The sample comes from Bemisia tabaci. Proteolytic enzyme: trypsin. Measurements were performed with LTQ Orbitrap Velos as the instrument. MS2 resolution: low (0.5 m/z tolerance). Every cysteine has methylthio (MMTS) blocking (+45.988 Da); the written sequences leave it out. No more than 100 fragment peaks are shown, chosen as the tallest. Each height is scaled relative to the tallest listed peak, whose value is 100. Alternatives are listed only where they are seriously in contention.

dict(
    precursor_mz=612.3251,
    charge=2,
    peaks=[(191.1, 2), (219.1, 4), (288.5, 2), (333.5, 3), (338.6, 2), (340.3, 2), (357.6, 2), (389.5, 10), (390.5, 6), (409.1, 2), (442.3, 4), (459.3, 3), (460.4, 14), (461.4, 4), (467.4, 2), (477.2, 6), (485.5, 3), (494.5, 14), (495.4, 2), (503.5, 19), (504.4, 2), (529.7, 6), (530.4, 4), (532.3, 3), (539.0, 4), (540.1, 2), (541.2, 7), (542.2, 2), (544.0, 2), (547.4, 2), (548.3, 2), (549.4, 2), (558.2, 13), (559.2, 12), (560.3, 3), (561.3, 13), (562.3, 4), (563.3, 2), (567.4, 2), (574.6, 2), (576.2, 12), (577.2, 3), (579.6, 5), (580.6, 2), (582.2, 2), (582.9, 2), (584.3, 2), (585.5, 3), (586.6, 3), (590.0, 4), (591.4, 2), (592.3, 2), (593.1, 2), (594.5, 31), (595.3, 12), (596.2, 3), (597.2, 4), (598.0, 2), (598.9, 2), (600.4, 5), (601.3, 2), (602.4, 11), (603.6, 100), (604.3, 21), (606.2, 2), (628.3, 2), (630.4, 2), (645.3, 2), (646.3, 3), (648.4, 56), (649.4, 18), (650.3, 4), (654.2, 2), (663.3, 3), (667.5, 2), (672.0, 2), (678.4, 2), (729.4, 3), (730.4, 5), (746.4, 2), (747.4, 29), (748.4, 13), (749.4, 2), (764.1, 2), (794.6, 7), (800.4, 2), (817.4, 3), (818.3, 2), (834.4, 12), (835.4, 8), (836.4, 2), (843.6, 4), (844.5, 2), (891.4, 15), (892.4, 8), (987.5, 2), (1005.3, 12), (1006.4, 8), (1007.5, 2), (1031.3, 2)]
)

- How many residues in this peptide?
  12 amino acid residues.

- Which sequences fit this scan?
  FANGSVSTATLR
Confidence in the match: 99%

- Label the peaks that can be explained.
  b2: 219.1
y4-H2O: 442.3
y4: 460.4
y4 isotope: 461.4
b5: 477.2
y10^2+: 503.5
b6-H2O: 558.2
y5: 561.3
y5 isotope: 562.3
b6: 576.2
b6 isotope: 577.2
parent-H2O^2+: 603.6
b7-H2O: 645.3
b7-NH3: 646.3
y6: 648.4
y6 isotope: 649.4
b7: 663.3
y7-H2O: 729.4
y7-NH3: 730.4
b8-H2O: 746.4
y7: 747.4
y7 isotope: 748.4
y8: 834.4
b9: 835.4
b9 isotope: 836.4
y9: 891.4
y9 isotope: 892.4